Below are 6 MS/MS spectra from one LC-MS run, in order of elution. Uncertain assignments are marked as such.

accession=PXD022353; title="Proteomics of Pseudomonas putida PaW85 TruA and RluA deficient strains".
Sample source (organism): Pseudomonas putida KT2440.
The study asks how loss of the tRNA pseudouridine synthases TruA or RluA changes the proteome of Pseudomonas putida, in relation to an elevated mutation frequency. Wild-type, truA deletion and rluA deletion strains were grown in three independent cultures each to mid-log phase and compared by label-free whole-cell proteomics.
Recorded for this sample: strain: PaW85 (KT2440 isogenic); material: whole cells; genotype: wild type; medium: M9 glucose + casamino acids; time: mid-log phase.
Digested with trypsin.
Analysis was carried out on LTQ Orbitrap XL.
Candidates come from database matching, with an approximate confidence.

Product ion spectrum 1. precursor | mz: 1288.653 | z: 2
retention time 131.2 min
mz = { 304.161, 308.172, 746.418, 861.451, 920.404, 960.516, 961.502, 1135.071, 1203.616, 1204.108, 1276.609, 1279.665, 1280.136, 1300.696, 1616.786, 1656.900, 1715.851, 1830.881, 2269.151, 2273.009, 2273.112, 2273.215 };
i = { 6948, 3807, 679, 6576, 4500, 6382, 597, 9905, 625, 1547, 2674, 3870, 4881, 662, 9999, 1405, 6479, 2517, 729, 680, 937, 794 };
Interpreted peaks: {"304.161": "y2", "308.172": "b3", "746.418": "b7", "861.451": "b8", "920.404": "y7", "960.516": "b9", "1135.071": "y19++", "1203.616": "y20++", "1204.108": "y20++ M+1", "1276.609": "y10", "1279.665": "p-H2O++", "1280.136": "p-NH3++", "1300.696": "b12", "1616.786": "y13", "1656.900": "b15", "1715.851": "y14", "1830.881": "y15", "2269.151": "y19", "2273.112": "b20"}
Candidates:
- GIHPDLIDVPKDEVKPEQFDER, probability 90%
Formula: C114H178N30O38
Monoisotopic mass: 2575.2918 Da
Measured neutral mass: 2575.291 Da

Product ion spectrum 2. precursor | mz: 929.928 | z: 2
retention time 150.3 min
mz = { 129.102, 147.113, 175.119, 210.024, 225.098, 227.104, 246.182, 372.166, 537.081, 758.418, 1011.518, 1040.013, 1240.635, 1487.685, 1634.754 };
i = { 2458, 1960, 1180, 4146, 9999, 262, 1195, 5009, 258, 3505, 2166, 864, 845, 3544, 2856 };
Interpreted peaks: {"129.102": "y1-H2O", "147.113": "y1", "225.098": "b2", "246.182": "y2", "372.166": "b3", "1487.685": "y13", "1634.754": "y14"}
Candidates:
- SHFSC[+57.0215]SC[+57.0215]SFSELALVK, probability 90%
Formula: C80H123N21O26S2
Monoisotopic mass: 1857.8390 Da
Measured neutral mass: 1857.841 Da

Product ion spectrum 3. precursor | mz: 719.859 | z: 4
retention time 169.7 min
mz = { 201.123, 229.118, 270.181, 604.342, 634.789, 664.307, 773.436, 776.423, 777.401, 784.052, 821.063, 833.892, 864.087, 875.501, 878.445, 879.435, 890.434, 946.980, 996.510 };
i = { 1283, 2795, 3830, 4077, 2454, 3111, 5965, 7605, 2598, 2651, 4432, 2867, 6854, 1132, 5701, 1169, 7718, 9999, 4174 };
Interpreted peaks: {"201.123": "internal VE-CO", "229.118": "internal VE", "270.181": "b3", "664.307": "y7", "784.052": "y22+++", "833.892": "y16++", "878.445": "y9", "890.434": "y17++", "946.980": "y18++", "996.510": "y19++"}
Candidates:
- GLVEQGDWVILTKGDSYHTIGGTNGMK, probability 90%
Formula: C126H198N34O41S
Monoisotopic mass: 2875.4174 Da
Measured neutral mass: 2875.407 Da

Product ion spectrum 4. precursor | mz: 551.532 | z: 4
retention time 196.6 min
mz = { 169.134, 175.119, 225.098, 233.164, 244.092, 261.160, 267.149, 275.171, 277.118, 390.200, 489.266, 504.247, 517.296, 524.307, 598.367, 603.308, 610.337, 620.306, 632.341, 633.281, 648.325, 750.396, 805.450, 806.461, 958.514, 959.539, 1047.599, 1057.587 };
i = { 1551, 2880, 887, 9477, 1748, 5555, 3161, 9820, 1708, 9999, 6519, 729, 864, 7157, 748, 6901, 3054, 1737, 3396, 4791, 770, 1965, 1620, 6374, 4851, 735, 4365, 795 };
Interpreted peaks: {"225.098": "internal SH", "233.164": "a2", "244.092": "internal EN", "261.160": "b2", "275.171": "y3", "277.118": "internal FE", "390.200": "b3", "489.266": "y5", "504.247": "b4", "603.308": "y6", "632.341": "y12-H2O++", "633.281": "b5", "648.325": "y18+++", "750.396": "y14++", "958.514": "y9", "1057.587": "y10"}
Candidates:
- LFENEAAFSHVLELNVDGAK, probability 75%
- LFENEAAFSHVIELNVDGAK, probability 25%
Measured neutral mass: 2202.099 Da

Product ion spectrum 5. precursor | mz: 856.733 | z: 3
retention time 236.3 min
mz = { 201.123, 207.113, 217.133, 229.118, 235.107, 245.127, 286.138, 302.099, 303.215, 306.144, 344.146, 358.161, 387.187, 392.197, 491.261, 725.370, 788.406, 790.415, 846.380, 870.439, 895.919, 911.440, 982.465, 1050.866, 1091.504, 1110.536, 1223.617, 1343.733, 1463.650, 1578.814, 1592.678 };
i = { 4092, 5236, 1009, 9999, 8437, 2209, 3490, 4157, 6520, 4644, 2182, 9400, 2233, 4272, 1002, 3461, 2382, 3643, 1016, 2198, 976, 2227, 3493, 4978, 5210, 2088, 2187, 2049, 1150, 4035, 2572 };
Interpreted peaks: {"286.138": "b3", "303.215": "y2", "306.144": "internal SAF", "387.187": "b4", "392.197": "internal PFF", "491.261": "internal PFFV", "846.380": "y14++", "870.439": "y7", "895.919": "y15++", "1091.504": "y18++", "1463.650": "y12", "1592.678": "y13"}
Candidates:
- LGDTPFFVVEADEYDSAFFDKR, probability 90%
Formula: C119H166N26O38
Monoisotopic mass: 2567.1856 Da
Measured neutral mass: 2567.177 Da

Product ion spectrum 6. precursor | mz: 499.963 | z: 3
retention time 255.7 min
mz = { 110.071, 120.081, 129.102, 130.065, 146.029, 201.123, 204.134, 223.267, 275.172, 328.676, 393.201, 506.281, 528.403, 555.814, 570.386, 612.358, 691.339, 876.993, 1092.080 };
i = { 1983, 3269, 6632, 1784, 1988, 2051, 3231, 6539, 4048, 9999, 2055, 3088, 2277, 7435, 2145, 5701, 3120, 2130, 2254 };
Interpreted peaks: {"129.102": "y1-H2O", "204.134": "y2", "275.172": "y3", "328.676": "b5++", "393.201": "b6++", "506.281": "b8++", "555.814": "b9++", "612.358": "b10++"}
Candidates:
- IRRDDEIIVIAGK, probability 99%
Formula: C65H116N20O20
Monoisotopic mass: 1496.8675 Da
Measured neutral mass: 1496.867 Da